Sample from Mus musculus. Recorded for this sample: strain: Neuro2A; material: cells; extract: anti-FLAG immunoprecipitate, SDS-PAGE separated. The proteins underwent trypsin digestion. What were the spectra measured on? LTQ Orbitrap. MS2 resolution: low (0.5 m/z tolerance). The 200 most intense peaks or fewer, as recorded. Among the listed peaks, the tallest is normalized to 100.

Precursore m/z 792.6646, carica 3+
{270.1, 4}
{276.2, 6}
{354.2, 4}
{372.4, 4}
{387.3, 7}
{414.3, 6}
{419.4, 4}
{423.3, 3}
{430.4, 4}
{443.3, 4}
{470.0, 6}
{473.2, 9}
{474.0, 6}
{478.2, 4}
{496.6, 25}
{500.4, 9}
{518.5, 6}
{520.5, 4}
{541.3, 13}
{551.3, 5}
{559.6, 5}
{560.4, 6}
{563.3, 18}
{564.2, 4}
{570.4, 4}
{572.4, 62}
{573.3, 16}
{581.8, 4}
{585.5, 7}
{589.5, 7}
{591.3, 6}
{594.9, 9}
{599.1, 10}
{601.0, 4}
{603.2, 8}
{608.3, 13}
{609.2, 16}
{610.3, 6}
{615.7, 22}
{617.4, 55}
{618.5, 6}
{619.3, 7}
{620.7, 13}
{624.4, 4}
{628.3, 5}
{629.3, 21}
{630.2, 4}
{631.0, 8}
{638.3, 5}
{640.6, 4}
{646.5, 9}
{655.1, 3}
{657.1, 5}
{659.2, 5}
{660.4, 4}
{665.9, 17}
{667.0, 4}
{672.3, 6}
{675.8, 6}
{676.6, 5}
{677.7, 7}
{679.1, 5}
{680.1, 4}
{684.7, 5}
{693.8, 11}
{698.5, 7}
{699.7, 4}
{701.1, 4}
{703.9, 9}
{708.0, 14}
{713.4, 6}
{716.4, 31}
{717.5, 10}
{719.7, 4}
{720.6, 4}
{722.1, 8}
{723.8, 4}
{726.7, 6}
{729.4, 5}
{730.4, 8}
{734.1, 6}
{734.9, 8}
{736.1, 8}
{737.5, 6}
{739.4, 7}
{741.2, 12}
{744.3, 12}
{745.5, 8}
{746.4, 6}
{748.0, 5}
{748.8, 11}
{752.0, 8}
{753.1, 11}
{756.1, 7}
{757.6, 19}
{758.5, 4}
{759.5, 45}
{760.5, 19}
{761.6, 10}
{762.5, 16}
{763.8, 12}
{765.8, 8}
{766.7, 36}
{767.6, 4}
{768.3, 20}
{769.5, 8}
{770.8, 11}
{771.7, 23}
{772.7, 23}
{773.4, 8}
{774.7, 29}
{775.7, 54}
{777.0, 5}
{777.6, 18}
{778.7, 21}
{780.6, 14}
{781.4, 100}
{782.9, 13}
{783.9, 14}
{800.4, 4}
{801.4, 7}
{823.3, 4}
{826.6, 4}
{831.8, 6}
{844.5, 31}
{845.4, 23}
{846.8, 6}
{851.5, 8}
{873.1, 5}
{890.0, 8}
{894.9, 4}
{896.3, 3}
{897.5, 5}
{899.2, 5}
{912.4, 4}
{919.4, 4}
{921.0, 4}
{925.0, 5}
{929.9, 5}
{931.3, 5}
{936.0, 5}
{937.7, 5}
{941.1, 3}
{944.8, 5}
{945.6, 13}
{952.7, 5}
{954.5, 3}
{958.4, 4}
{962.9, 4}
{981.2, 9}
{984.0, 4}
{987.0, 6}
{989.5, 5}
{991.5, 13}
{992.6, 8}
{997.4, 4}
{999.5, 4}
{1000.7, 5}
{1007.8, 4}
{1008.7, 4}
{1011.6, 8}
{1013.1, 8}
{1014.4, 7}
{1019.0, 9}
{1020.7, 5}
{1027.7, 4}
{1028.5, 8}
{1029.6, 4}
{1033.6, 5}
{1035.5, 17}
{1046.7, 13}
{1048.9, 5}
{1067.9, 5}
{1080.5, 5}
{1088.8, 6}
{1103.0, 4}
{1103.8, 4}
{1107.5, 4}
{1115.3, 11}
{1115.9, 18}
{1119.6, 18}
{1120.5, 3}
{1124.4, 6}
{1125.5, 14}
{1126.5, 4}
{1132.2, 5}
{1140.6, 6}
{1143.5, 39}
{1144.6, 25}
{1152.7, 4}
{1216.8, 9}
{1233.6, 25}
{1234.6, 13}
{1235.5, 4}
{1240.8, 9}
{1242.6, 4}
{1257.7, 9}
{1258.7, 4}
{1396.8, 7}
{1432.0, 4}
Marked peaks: no assignments
Best candidate: not identified
Precursor neutral mass: 2374.972 Da